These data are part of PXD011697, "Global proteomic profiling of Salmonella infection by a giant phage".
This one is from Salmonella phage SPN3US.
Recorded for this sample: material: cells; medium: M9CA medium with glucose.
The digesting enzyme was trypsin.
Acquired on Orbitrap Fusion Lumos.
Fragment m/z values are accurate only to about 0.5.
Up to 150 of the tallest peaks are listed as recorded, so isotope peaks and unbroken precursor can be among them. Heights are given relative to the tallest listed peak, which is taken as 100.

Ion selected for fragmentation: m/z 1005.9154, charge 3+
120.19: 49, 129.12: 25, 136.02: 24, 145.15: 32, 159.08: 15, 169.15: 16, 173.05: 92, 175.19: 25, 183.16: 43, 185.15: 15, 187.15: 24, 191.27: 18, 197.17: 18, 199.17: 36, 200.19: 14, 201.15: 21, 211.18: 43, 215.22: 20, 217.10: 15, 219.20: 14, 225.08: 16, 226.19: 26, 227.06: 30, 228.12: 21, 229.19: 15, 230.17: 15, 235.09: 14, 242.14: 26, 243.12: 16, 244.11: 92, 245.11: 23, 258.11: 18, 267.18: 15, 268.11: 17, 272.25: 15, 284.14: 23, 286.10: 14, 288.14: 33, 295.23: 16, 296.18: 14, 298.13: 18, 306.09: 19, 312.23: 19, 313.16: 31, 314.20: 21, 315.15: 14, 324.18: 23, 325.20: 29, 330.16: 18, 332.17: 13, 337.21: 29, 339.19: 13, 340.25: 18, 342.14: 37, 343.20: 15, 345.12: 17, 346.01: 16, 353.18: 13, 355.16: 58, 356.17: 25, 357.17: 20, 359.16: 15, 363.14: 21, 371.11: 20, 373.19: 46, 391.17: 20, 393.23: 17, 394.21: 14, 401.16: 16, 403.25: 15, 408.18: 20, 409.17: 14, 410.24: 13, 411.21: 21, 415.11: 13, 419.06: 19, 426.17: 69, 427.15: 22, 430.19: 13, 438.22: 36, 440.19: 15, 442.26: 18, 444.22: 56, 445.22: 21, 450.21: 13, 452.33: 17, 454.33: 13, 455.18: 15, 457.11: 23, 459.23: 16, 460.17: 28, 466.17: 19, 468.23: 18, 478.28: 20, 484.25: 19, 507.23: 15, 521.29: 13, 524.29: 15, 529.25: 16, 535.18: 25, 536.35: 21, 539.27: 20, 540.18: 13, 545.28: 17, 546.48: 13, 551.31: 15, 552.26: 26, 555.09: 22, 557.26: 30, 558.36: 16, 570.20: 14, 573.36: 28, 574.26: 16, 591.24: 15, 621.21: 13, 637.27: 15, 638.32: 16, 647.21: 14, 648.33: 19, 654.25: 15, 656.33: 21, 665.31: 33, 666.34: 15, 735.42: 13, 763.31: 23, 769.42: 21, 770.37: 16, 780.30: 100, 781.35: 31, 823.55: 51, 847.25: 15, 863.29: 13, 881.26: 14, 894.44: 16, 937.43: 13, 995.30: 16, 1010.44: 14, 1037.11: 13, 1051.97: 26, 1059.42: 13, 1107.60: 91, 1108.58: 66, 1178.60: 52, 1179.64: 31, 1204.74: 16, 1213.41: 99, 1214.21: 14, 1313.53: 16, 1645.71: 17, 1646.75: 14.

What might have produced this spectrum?
TAAFSLPLLNNLDPELKAPQILVLAPTR
Estimated confidence: 0.99
Alternative assignments: none

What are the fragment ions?
m/z 120.19: F immonium
m/z 145.15: a2
m/z 173.05: b2
m/z 175.19: y1
m/z 244.11: b3
m/z 258.11: y2-H2O
m/z 355.16: y3-H2O
m/z 363.14: a4
m/z 373.19: y3
m/z 391.17: b4
m/z 426.17: y4-H2O
m/z 444.22: y4
m/z 445.22: y4 isotope
m/z 450.21: a5
m/z 460.17: b5-H2O
m/z 478.28: b5
m/z 539.27: y5-H2O
m/z 557.26: y5
m/z 591.24: b6
m/z 638.32: y6-H2O
m/z 656.33: y6
m/z 769.42: y7
m/z 823.55: y15 2+
m/z 881.26: y16 2+
m/z 937.43: y17 2+
m/z 1107.60: y10
m/z 1108.58: y10 isotope
m/z 1178.60: y11
m/z 1179.64: y11 isotope
m/z 1213.41: y22 2+

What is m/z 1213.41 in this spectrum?
Peak at m/z 1213.41, assigned y22 2+: the last 22 residues (PLLNNLDPELKAPQILVLAPTR), charge 2+.

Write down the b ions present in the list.
b2, b3, b4, b5 and b6.

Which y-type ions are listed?
y1, y3, y4, y5, y6, y7, y10, y11, y15, y16, y17 and y22.

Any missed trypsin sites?
1 missed, following K17.